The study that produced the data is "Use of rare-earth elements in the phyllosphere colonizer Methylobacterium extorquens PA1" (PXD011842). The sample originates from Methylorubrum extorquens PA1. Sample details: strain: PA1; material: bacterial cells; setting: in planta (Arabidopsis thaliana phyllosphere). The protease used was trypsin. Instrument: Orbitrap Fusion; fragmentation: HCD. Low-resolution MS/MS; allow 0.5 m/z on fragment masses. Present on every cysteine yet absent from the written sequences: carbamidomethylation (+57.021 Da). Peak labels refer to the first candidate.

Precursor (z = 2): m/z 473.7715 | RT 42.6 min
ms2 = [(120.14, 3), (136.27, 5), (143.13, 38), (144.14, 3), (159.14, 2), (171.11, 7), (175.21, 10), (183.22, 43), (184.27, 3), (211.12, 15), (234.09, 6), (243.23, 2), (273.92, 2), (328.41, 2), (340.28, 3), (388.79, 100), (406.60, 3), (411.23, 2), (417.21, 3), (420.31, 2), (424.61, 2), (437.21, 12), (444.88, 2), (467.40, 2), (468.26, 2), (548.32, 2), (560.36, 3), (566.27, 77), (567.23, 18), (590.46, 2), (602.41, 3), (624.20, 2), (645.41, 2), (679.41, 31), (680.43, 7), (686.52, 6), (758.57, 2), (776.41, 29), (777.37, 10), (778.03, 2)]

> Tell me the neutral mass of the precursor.
The calculation (m/z − 1.00728) × 2 returns 945.528 Da.

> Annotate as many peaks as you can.
175.21 = y1 +R | 437.21 = y3 +YV | 566.27 = y4 +E | 679.41 = y5 +I | 340.28 = y5++ | 776.41 = y6 +P | 388.79 = y6++ | 171.11 = b2 +AV | 548.32 = y4-H2O | 143.13 = a2 | 645.41 = a6 | 567.23 = y4 isotope | 680.43 = y5 isotope | 777.37 = y6 isotope

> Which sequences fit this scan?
{"AVPIEYVR": "99%"}

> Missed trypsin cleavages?
There are none.